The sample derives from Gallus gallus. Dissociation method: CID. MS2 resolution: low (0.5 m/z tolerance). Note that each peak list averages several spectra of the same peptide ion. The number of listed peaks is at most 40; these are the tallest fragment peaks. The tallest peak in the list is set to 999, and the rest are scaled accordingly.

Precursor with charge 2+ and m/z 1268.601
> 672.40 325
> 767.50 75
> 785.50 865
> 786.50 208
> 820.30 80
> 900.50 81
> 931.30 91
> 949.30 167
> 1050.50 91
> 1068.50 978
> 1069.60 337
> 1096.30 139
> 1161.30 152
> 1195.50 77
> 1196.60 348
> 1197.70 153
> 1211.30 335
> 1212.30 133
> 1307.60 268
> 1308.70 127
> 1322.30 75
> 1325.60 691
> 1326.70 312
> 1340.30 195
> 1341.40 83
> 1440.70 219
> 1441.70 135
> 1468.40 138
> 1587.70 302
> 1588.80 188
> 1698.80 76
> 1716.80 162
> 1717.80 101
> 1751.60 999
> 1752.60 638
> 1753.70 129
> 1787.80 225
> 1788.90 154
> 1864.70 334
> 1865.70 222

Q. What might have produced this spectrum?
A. {"SQC[+57.0215]IMEAEFDEKPADLPSLVEK": "99%"}

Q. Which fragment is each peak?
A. 672.40 (y6); 767.50 (y7-H2O); 785.50 (y7); 786.50 (y7 13C); 820.30 (b7); 900.50 (y8); 931.30 (b8-H2O); 949.30 (b8); 1050.50 (y10-H2O); 1068.50 (y10); 1069.60 (y10 13C); 1096.30 (b9); 1161.30 (y20++); 1195.50 (b21++); 1196.60 (y11); 1197.70 (y11 13C); 1211.30 (b10); 1212.30 (b10 13C); 1307.60 (y12-H2O); 1308.70 (y12-H2O 13C); 1322.30 (b11-H2O); 1325.60 (y12); 1326.70 (y12 13C); 1340.30 (b11); 1341.40 (b11 13C); 1440.70 (y13); 1441.70 (y13 13C); 1468.40 (b12); 1587.70 (y14); 1588.80 (y14 13C); 1698.80 (y15-H2O); 1716.80 (y15); 1717.80 (y15 13C); 1751.60 (b15); 1752.60 (b15 13C); 1787.80 (y16); 1788.90 (y16 13C); 1864.70 (b16); 1865.70 (b16 13C)